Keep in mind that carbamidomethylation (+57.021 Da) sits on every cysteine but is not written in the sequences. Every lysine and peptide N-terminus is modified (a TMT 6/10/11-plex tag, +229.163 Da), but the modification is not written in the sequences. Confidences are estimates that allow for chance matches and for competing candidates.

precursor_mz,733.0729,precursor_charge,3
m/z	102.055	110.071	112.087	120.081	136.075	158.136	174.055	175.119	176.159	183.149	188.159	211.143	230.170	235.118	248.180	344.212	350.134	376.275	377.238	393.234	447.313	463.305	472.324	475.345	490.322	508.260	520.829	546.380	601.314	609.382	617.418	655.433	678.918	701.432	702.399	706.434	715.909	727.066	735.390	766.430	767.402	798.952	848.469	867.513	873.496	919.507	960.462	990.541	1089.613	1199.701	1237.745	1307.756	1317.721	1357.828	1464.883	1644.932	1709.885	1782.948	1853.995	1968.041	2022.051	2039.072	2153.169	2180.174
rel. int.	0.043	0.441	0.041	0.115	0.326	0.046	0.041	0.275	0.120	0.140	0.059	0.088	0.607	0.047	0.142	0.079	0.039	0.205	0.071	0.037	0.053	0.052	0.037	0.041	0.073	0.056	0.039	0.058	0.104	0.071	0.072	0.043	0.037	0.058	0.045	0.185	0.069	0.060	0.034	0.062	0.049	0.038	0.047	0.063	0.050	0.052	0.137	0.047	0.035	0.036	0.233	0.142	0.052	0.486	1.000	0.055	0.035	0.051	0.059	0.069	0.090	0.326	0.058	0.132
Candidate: NAGEMIDKLTLTYNR
Assignment confidence: 99%
Calculated monoisotopic mass: 2196.1978 Da
Error: -0.4 ppm
Share of listed intensity explained: 32%
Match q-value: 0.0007
Protein's organism: Nematostella vectensis
Measured neutral mass: 2196.197 Da
Order not shown by the fragments: G3-E4, M5-D7, Y13-N14
Peak assignments: 102.055: Imm-E, 112.087: Imm-R-NH3, 136.075: Imm-Y, 175.119: y1, 230.170: intact tag, 344.212: b1, 601.314: b4, 715.909: b9^2, 727.066: precursor-H2O^3, 766.430: b10^2, 767.402: y6, 798.952: y11^2, 873.496: b12^2, 960.462: b7, 1237.745: y8, 1317.721: b8, 1644.932: b11, 1782.948: y13, 1853.995: y14

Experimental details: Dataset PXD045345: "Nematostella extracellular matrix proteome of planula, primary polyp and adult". Organism of origin: Nematostella vectensis. The sample: material: decellularized mesoglea (extracellular matrix). Digestion enzyme: trypsin. Recorded on Q Exactive.